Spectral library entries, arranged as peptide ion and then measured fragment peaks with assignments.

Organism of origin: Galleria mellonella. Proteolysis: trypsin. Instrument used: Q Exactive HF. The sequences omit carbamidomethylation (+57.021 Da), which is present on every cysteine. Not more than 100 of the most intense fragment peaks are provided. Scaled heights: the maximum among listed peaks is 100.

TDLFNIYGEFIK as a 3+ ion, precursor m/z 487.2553
200.140|2
200.185|3
201.124|7
213.161|3
217.082|14 = b2
221.092|8
227.176|11
228.136|2
233.166|12
242.114|2
242.187|2 = y2-H2O
249.179|2
254.151|4
260.124|2
260.197|12 = y2
261.160|6
262.119|8
263.140|79
269.078|2
270.146|2
271.177|8
277.119|4
284.162|3
288.206|3
289.119|3
296.199|2
299.172|25
301.225|4
302.173|2 = a3
312.155|4 = b3-H2O
312.706|2
330.166|23 = b3
331.127|3
334.141|26 = internal-GEF
350.136|18 = internal-YGE
353.219|2
354.167|5
358.210|5
367.236|4
370.246|2
375.203|4 = internal-LFN
375.240|20
382.162|4
384.263|6
398.240|6
407.267|11 = y3
412.257|22
419.233|3
427.182|3
431.230|4
443.269|2
444.212|4
446.273|37
447.228|3 = internal-GEFI
449.241|4 = a4
459.229|3 = b4-H2O
464.251|2
466.302|3
469.209|6
477.236|5 = b4
478.189|2
480.319|5
481.279|2
497.207|10 = internal-YGEF
497.346|5
503.295|3
508.315|3
511.326|3
518.302|2 = y4-H2O
525.340|14
529.232|3
529.312|3
530.299|3
536.307|3 = y4
546.260|3
547.322|100
568.318|2
573.268|3 = b5-H2O
574.256|6 = b5-NH3
582.294|4
591.281|7 = b5
593.331|49 = y5
659.345|3
660.406|11
685.399|2
687.337|2 = b6-NH3
704.363|4 = b6
747.437|14
756.395|35 = y6
762.456|3
780.459|3
798.449|6
799.442|3
816.460|6
817.453|3
834.470|39
869.484|2 = y7
915.529|3
933.538|10
1046.634|4
Conf.: 0.99

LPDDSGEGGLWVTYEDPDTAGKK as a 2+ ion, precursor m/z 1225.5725
204.087|5
211.145|2 = b2
213.088|6 = internal-PD
270.108|2
275.208|3 = y2
296.125|2 = internal-PDT-H2O
314.135|3 = internal-PDT
326.170|2 = b3
328.115|13 = internal-PDD
332.230|9 = y3
385.173|3 = internal-PDTA
403.267|8 = y4
414.211|2 = internal-GGLW
415.146|5 = internal-PDDS
441.199|7 = b4
442.196|3 = internal-PDTAG
454.159|2
472.171|4 = internal-PDDSG
483.218|2
486.304|2 = y5-H2O
500.236|2 = a5
501.236|3
504.315|20 = y5
510.221|2 = b5-H2O
528.229|3 = b5
570.289|11 = internal-PDTAGK
573.219|2
583.200|4
588.302|3
601.210|8 = internal-PDDSGE
616.257|2
619.348|2 = y6
640.220|2
658.232|2
686.299|4 = a7
696.285|2 = b7-H2O
697.245|3
698.384|7 = y7-H2O
699.377|3
714.296|9 = b7
715.270|6
716.395|100 = y7
753.308|2 = b8-H2O
771.319|3 = b8
792.316|3
800.338|8 = a9
801.351|3
810.334|8 = b9-H2O
828.339|15 = b9
831.422|15 = y8
913.429|9 = a10
923.421|5 = b10-H2O
941.422|12 = b10
960.463|10 = y9
978.414|2
986.427|2
996.417|3
1014.417|6
1061.621|6
1078.481|2
1085.507|2
1095.489|3
1099.503|4 = a11
1109.487|4 = b11-H2O
1113.486|6
1123.529|16 = y10
1127.504|8 = b11
1160.524|2 = y22-NH3^2
1162.534|2
1164.579|2
1165.576|9
1169.031|5 = y22^2
1180.548|2
1206.573|3 = y11-H2O
1208.562|5 = b12-H2O
1216.574|4 = precursor-H2O^2
1309.606|2 = b13-H2O
1323.649|18 = y12
1327.604|2
1328.630|2
1491.717|2 = y13-H2O
1509.724|20 = y13
1573.737|3
1574.703|2
1609.760|2
1621.671|2
1622.787|5
1623.838|4
1624.813|2
1679.840|3 = y15
1680.851|5 = y15 isotope
1717.792|2
1734.751|7 = b16
1735.753|8 = b16 isotope
1736.844|13 = y16
1865.914|2
1922.924|4 = y18
1923.899|3
2009.970|2
2240.006|2 = y21
Conf.: 0.99

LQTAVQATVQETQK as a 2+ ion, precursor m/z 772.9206
200.104|7 = internal-QA
200.140|4 = internal-VQ-CO
208.097|10
212.103|9 = internal-QT-H2O
213.088|6
214.156|4 = a2
225.124|29 = b2-NH3
227.139|4
228.135|15 = internal-VQ
230.114|14 = internal-QT
240.098|4 = internal-QE-H2O
242.150|100 = b2
254.149|8 = internal-TAV-H2O
257.162|6 = y2-H2O
258.109|10 = internal-QE
258.144|11 = y2-NH3
266.114|4
271.141|4
272.161|18 = internal-TAV
275.171|8 = y2
283.141|11 = internal-QTA-H2O
299.139|3
299.172|11 = internal-AVQ
301.150|10 = internal-QTA
308.162|5
311.137|9
313.188|19
325.188|28 = b3-H2O
326.170|5 = b3-NH3
337.188|5
341.148|6 = internal-QET-H2O
341.219|3
343.199|29 = b3
351.204|5
353.183|5
355.198|9
359.156|7 = internal-QET
365.182|4
368.231|6
370.209|9 = internal-AVQA
376.220|27 = y3
379.199|7
382.210|12
383.191|10
384.224|6
385.245|4
386.243|6 = a4
396.225|24 = b4-H2O
397.222|6
400.220|17 = internal-QTAV
414.236|18 = b4
453.248|4
458.225|4 = internal-TVQE
468.286|4
471.255|5
487.252|7 = y4-H2O
493.242|3
495.294|6 = b5-H2O
505.263|25 = y4
510.271|4
511.254|8
513.306|8 = b5
528.280|3
529.267|3
554.296|6
559.269|4
572.307|4
598.284|5
615.308|11 = y5-H2O
616.296|18 = y5-NH3
633.322|42 = y5
635.338|4
653.363|6
698.379|5
707.372|5 = y13-H2O^2
712.415|7
732.390|27 = y6
740.357|8
816.409|4 = y7-NH3
833.438|47 = y7
886.456|6
904.475|57 = y8
910.466|4
934.487|13
997.493|6
1014.525|13 = y9-H2O
1015.510|35 = y9-NH3
1032.534|52 = y9
1045.519|9
1062.542|12
1114.592|4
1131.604|36 = y10
1161.622|9
1202.636|26 = y11
1232.642|5
1233.649|6
1285.677|5 = y12-H2O
1286.672|6 = y12-NH3
1288.654|3
1303.691|57 = y12
Conf.: 0.99

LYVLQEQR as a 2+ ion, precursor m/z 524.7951
201.124|7
209.092|2
210.026|3
213.088|3
213.160|2 = internal-VL
217.098|3
218.045|4
218.151|5
226.119|12
229.118|6
230.150|3
233.165|6
234.124|12
235.071|4
235.145|15 = internal-YV-CO
240.099|2
242.150|3 = internal-LQ
242.187|3
248.161|7
249.160|69 = a2
259.141|3
262.119|2
263.140|8 = internal-YV
266.081|5
269.125|2
276.167|12
277.155|47 = b2
283.145|38
286.152|6 = y2-NH3
299.141|7
301.130|2
303.179|17 = y2
311.139|9
312.156|3
314.135|2
327.134|9
330.180|3
331.200|2
340.153|3
341.220|2 = internal-VLQ
349.209|15
361.200|20
361.697|4
370.210|15
376.224|7 = b3
381.215|4
392.181|4
397.180|4
398.172|3
405.209|5
415.194|2 = y3-NH3
426.752|7
430.187|2
432.221|10 = y3
438.219|2
442.233|3
460.245|10
478.252|13
494.763|2
502.302|3
504.278|10
514.266|3
541.147|3
542.269|4 = y4-H2O
543.281|11
543.791|7
544.282|16
558.201|4
560.280|35 = y4
576.270|3
577.320|18
585.300|3
589.308|4
603.341|4
607.318|3
607.820|5
619.309|9
644.275|2
656.336|5 = y5-NH3
669.244|3
673.364|79 = y5
687.248|7
691.347|10
703.382|3
704.373|5
722.377|4
731.414|5
732.401|2
740.383|48
755.410|5 = y6-NH3
772.432|100 = y6
782.371|7
786.317|7
811.444|2
846.436|10
858.410|3
876.441|7
903.447|14
919.430|4
935.495|23 = y7
Conf.: 0.99